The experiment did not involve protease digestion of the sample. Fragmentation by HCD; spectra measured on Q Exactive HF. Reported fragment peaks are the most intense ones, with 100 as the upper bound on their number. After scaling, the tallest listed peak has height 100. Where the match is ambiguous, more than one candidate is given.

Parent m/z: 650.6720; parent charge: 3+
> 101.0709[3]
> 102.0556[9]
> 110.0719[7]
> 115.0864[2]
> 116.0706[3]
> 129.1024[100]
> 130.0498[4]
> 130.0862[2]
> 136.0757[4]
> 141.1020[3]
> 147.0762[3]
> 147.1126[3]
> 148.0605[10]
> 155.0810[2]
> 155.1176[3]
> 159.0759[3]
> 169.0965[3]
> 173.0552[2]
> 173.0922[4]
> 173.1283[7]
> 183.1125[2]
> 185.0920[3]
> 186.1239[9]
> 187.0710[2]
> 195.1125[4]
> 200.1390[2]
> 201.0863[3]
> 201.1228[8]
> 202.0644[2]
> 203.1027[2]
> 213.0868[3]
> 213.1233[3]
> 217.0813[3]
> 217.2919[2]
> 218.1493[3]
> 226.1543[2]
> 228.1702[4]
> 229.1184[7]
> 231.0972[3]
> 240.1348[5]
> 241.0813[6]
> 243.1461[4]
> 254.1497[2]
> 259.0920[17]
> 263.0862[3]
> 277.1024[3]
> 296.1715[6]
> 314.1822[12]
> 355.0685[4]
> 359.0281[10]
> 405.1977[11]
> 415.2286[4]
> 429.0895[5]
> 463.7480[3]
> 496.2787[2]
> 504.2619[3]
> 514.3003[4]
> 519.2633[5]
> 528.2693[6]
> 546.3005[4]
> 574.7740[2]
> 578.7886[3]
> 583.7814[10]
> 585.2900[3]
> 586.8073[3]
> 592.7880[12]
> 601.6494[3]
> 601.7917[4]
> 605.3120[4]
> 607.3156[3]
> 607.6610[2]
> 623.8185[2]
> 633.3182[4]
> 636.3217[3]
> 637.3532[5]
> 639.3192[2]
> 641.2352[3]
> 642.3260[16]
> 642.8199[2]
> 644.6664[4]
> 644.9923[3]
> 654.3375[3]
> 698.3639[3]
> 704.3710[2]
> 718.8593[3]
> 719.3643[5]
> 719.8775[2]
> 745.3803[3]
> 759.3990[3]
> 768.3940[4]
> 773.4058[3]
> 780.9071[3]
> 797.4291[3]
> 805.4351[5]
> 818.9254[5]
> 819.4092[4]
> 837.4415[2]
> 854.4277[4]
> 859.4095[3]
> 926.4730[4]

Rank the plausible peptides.
GGKATVETDTGKTVTVKEE (very strong)

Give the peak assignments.
102.06 → immonium E
130.05 → y1-H2O
148.06 → y1
203.10 → y3(2+)
243.15 → b3
259.09 → y2-H2O
277.10 → y2
296.17 → b4-H2O
314.18 → b4
405.20 → y3
415.23 → b5
496.28 → b6-H2O
504.26 → y4
514.30 → b6
546.30 → y10(2+)
605.31 → y5
623.82 → b13(2+)
644.67 → prec-H2O(3+)
644.99 → prec-NH3(3+)
654.34 → y12(2+)
704.37 → y6
718.86 → y13(2+)
719.36 → y13(2+) M+1
759.40 → y14-H2O(2+)
768.39 → y14(2+)
773.41 → b16(2+)
805.44 → y7
818.93 → y15(2+)
837.44 → b17(2+)
854.43 → y16(2+)
859.41 → b9

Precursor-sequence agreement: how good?
The m/z should be 650.6724 in theory, so the error is -0.6 ppm.

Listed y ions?
y1, y2, y3, y4, y5, y6, y7, y10, y12, y13, y14, y15 and y16.

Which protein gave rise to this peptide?
Fast skeletal muscle myosin heavy chain isoform 2 (G0YU49), residues 57 to 75; number of other genes with the same peptide: 3.